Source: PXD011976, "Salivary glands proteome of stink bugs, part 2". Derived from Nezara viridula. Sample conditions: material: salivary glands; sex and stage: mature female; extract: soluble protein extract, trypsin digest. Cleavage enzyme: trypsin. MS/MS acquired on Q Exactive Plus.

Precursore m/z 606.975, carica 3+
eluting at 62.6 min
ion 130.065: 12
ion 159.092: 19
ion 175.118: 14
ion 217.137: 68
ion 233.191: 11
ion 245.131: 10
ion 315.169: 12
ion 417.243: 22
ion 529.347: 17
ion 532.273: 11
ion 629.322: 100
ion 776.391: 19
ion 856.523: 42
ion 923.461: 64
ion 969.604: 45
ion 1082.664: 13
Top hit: VDDLPAWVFFPDIER
Assignment confidence: probable, 90%
Competing matches: none
PTMs: none
Formula: C87H123N19O24
Share of listed intensity explained: 54%
Backbone bonds with an ion: 6 of 14
From protein: Extended synaptotagmin-2 (NEZAVI_LOCUS10600, A0A9P0HFT7)
Order not fixed by the main ion series: V1-V8, I13-E14
Ion assignments: 175.118 y(1) | 417.243 y(3) | 532.273 y(4) | 629.322 y(5) | 315.169 y(5)++ | 776.391 y(6) | 923.461 y(7) | 159.092 W immonium